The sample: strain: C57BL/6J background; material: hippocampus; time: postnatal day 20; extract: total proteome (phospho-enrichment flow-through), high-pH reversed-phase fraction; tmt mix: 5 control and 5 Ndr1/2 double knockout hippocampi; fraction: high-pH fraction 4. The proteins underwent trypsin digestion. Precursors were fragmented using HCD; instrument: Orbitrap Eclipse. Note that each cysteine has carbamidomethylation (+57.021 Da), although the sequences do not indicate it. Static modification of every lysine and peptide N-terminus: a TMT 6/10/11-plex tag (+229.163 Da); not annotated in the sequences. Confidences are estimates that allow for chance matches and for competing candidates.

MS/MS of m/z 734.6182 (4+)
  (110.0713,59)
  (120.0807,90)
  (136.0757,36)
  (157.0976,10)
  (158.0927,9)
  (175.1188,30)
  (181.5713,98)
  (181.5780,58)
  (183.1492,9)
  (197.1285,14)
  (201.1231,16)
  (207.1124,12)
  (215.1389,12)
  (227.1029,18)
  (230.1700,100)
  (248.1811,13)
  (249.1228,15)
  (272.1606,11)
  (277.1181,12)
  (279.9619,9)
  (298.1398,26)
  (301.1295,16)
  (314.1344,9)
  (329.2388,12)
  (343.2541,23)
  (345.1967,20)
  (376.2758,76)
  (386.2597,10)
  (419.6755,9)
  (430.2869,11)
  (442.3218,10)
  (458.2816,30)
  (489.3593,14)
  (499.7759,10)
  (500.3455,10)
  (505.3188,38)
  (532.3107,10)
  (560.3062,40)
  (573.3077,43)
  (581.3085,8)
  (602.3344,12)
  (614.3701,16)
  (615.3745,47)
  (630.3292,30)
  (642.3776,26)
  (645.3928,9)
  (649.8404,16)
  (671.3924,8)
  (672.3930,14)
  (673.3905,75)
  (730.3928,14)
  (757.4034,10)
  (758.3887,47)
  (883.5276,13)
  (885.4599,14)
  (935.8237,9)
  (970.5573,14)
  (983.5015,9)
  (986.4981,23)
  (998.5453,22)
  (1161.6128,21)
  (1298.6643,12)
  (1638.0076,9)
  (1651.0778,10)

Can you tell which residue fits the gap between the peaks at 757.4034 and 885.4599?
The gap comes to 128.0565. The residue that fits is glutamine (Q), residue mass 128.0586.

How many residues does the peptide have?
A total of 20 residues.

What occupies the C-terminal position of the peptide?
K = lysine.

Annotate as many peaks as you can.
y(1) (376.2758) | y(2) (505.3188) | y(3) (642.3776) | y(4) (757.4034) | y(5) (885.4599) | y(6) (998.5453) | y(6)^2 (499.7759) | y(7) (1161.6128) | y(7)^2 (581.3085) | y(8) (1298.6643) | y(8)^2 (649.8404) | b(1) (345.1967) | b(2) (458.2816) | b(3) (573.3077) | b(4) (630.3292) | b(5) (758.3887) | b(7) (986.4981) | a(2) (430.2869) | a(4) (602.3344) | a(5) (730.3928) | int. FE-CO (249.1228) | int. FE (277.1181) | int. HY (301.1295) | H immonium (110.0713) | F immonium (120.0807) | Y immonium (136.0757) | tag ion (230.1700)

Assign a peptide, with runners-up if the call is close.
DLDGQLDFEEFVHYLQDHEK
Confidence: almost certain

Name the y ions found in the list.
y1, y2, y3, y4, y5, y6, y7 and y8.

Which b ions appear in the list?
b1, b2, b3, b4, b5 and b7.